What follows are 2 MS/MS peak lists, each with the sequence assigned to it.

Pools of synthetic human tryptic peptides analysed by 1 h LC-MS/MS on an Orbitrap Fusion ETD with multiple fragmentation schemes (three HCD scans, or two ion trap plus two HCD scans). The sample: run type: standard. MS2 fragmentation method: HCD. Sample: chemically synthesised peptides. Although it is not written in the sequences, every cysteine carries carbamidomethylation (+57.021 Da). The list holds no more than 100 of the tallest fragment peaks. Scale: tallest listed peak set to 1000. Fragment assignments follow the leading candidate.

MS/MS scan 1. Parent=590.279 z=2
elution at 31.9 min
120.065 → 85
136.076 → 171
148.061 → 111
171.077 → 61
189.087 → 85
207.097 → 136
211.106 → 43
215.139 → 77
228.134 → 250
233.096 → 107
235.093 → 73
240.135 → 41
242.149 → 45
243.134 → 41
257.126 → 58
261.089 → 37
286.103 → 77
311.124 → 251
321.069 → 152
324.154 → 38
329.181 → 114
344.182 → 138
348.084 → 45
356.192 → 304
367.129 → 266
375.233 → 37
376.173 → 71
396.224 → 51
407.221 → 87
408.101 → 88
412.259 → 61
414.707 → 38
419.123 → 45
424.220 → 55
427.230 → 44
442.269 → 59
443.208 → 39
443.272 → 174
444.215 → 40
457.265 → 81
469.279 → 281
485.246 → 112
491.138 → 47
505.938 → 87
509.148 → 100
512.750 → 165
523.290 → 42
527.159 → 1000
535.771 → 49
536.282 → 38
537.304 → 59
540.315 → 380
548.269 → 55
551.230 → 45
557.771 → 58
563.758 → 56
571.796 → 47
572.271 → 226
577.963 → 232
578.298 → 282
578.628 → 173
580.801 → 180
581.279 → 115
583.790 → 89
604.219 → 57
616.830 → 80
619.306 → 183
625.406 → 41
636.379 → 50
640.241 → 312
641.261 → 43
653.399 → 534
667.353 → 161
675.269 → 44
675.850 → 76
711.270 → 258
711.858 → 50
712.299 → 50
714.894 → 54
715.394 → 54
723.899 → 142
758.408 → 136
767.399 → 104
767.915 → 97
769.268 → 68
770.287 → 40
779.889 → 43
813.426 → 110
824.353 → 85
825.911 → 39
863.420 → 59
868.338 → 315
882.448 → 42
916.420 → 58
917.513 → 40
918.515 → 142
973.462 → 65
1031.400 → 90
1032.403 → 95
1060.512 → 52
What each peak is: 120.065 y1+ +T; 207.097 y2+ +S; 367.129 y3+ +C; 527.159 y4+ +C; 640.241 y5+ +L; 711.270 y6+ +A; 824.353 y7+ +I; 228.134 b2+ +VQ; 356.192 b3+ +Q; 469.279 b4+ +I; 540.315 b5+ +A; 653.399 b6+ +L; 813.426 b7+ +C; 973.462 b8+ +C; 189.087 y2-H2O+; 509.148 y4-H2O+; 211.106 b2-NH3+; 523.290 b5-NH3+; 636.379 b6-NH3+; 625.406 a6+; 581.279 p-H2O++; 408.101 int. CCS
Top candidate: VQQIALCCST, probability 0.99
Matched intensity: 40%

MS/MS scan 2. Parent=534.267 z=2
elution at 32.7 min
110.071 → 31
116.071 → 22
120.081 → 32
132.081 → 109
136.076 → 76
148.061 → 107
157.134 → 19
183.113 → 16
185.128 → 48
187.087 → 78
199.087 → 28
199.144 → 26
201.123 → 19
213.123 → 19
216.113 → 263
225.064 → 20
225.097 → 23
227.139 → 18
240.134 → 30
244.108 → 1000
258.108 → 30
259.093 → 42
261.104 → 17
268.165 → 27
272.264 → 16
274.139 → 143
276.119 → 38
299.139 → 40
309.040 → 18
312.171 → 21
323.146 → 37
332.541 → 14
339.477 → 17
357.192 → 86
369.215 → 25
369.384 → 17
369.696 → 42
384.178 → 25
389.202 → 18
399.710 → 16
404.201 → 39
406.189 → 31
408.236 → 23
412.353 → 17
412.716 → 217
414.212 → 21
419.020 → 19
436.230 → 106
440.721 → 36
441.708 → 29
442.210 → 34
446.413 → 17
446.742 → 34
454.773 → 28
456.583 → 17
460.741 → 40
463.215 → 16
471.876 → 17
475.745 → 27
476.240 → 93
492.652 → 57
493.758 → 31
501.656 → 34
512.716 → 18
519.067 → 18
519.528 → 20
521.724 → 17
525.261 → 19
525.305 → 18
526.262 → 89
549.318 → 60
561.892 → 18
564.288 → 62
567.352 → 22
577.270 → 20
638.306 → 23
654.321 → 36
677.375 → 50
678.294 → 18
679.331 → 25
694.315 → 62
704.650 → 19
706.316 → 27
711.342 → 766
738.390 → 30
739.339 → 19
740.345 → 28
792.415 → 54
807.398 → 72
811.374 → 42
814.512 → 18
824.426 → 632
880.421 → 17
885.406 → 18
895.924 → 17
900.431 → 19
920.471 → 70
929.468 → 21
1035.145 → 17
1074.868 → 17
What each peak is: 148.061 y1+ +E; 276.119 y2+ +Q; 389.202 y3+ +I; 526.262 y4+ +H; 654.321 y5+ +Q; 711.342 y6+ +G; 824.426 y7+ +I; 412.716 y7++; 244.108 b2+ +GW; 357.192 b3+ +I; 414.212 b4+ +G; 679.331 b6+ +QH; 792.415 b7+ +I; 920.471 b8+ +Q; 460.741 b8++; 258.108 y2-H2O+; 259.093 y2-NH3+; 694.315 y6-NH3+; 807.398 y7-NH3+; 404.201 y7-NH3++; 216.113 a2+; 525.261 p-H2O++; 323.146 int. GQH; 436.230 int. IGQH; 110.071 Imm-H
Top candidate: GWIGQHIQE, probability 0.99
Matched intensity: 63%